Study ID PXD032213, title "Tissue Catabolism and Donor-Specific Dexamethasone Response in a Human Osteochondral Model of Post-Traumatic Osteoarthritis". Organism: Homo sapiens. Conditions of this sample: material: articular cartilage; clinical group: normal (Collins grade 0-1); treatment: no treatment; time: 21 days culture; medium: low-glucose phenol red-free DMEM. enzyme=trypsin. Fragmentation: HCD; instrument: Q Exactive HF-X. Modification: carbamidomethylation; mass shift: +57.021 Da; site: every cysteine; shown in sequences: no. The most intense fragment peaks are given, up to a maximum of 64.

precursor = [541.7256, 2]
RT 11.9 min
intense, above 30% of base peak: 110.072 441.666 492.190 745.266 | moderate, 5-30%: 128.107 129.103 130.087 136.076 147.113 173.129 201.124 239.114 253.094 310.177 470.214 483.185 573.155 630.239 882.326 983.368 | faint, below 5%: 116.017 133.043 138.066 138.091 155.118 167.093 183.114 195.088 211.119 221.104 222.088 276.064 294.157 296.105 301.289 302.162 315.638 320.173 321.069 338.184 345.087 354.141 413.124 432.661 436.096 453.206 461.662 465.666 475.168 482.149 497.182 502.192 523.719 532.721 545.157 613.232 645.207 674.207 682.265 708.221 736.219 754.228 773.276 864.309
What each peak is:
441.666,y6++
492.190,y7++
745.266,y5
110.072,imm. H
882.326,y6
173.129,a2
129.103,y1-H2O
136.076,imm. Y
630.239,y4
147.113,y1
239.114,internal-TH
130.087,y1-NH3
201.124,b2
253.094,internal-HD
483.185,y7-H2O++
983.368,y7
310.177,y2
573.155,internal-HDCC
320.173,b3-H2O
436.096,internal-DCC
338.184,b3
773.276,b6
354.141,internal-THD
133.043,imm. C(cam)
221.104,internal-TH-H2O
453.206,b4
321.069,internal-CC
211.119,internal-TH-CO
532.721,p-H2O++
864.309,y6-H2O
432.661,y6-H2O++
413.124,internal-HDC
183.114,b2-H2O
276.064,internal-DC
Sequences that fit:
* VTHDCCYK (very strong, 99%)
Modifications: only the fixed ones
Theoretical neutral mass: 1081.4321 Da
Error: +4.2 ppm
Intensity explained: 83%
Bonds covered: 6 of 7
Organism: Homo sapiens
Peptide ends: one end was not made by the enzyme